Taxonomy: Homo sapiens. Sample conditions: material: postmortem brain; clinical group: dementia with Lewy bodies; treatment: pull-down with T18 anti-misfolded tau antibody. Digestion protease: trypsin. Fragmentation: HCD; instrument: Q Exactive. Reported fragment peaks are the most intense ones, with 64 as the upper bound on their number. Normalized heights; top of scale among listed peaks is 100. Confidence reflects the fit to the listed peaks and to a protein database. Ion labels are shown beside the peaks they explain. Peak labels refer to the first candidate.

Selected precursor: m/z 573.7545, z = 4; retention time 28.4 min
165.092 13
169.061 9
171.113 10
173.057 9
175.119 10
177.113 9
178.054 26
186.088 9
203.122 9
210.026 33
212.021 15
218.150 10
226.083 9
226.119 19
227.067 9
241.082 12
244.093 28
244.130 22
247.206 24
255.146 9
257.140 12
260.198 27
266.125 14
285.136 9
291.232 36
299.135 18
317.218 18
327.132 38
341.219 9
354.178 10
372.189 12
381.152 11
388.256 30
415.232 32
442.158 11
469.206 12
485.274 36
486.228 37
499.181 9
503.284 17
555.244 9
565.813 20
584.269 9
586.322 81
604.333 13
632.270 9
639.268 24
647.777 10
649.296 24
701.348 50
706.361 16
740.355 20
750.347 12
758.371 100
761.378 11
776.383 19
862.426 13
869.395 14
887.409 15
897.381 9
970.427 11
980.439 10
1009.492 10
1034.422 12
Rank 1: none found
Precursor neutral mass: 2290.989 Da